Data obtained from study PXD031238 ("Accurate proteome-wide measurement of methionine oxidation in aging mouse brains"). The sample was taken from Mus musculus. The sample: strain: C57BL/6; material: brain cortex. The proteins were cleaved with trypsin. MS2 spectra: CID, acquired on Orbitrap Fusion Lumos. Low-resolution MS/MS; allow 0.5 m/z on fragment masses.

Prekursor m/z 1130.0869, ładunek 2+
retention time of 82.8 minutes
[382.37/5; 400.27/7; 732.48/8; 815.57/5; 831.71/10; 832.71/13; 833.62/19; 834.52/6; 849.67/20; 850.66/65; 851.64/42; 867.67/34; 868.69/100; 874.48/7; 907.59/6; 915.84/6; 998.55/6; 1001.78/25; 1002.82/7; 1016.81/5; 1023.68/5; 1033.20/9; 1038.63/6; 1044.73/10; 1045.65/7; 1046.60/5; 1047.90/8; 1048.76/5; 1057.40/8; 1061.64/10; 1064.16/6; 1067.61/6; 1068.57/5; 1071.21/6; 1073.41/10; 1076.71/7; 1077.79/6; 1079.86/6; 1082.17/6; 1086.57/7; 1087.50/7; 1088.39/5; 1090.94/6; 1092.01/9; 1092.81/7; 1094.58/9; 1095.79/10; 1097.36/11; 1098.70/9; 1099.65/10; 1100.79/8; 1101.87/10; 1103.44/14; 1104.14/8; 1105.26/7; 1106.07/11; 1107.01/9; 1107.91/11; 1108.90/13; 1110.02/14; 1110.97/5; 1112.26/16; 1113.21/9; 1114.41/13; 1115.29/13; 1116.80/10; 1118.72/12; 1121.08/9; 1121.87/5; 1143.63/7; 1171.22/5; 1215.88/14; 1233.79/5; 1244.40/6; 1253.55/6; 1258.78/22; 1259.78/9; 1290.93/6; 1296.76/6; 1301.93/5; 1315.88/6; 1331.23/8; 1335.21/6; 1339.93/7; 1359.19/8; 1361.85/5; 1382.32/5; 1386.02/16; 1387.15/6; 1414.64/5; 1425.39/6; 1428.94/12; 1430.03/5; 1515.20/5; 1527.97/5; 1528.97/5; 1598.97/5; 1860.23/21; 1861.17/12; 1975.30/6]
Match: HFDPFTEGIVDGIVANTLSVK
Posterior probability: 0.99
Formula: C103H159N25O32
Calculated mass: 2258.1583 Da
Precursor error: +0.4 ppm
Share of listed intensity explained: 27%
Bond coverage: 11 of 20
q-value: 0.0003
Residues whose order the peaks leave open: P4-E7, G8-I9, N16-K21
Labelled peaks:
mz,ion
382.37,b3-H2O
400.27,b3
732.48,y7
831.71,y8
874.48,b7
1001.78,y10
1002.82,y10 M+1
1016.81,a9
1044.73,b9
1045.65,b9 M+1
1061.64,y20²⁺
1098.70,y11-H2O
1116.80,y11
1121.08,p-H2O²⁺
1143.63,b10
1215.88,y12
1258.78,b11
1259.78,b11 M+1
1315.88,b12
1386.02,y14
1387.15,y14 M+1
1428.94,b13
1430.03,b13 M+1
1527.97,b14
1528.97,b14 M+1
1598.97,b15
1860.23,y18
1861.17,y18 M+1
1975.30,y19